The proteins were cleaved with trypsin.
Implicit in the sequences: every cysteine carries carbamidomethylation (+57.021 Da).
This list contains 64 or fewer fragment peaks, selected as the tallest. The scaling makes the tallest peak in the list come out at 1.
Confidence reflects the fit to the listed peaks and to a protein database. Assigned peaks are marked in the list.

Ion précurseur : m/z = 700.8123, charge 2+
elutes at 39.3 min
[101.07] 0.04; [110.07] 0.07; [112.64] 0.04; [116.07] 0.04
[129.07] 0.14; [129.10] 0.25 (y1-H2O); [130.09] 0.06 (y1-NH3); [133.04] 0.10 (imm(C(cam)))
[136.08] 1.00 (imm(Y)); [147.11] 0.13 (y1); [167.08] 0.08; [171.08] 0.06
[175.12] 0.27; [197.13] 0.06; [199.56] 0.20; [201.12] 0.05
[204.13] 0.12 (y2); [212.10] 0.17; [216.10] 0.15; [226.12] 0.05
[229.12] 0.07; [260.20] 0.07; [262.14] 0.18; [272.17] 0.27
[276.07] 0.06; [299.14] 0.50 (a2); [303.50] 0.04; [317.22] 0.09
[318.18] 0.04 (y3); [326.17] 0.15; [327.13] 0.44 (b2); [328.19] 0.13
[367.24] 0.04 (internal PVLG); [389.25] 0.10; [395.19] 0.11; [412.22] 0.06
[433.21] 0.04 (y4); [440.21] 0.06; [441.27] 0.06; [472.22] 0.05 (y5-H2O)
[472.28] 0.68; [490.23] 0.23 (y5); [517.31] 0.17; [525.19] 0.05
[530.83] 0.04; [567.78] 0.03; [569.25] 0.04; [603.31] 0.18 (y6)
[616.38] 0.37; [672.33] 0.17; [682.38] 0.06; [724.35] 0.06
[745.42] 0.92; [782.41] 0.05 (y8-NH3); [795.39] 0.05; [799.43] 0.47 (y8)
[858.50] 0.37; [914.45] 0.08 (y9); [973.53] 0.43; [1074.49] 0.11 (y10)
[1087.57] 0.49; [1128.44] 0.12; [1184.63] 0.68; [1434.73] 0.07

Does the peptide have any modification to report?
No, there is none to report.

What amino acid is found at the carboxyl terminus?
Lysine, symbol K.

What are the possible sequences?
YYCDPVLGDNGK
Certainty: 0.99

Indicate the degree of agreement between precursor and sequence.
Theoretical m/z 700.8112; mass error +1.6 ppm.

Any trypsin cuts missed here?
No site was missed.

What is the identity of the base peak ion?
The signal at m/z 136.08 corresponds to imm(Y), namely the immonium ion of tyrosine.

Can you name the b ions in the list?
b2.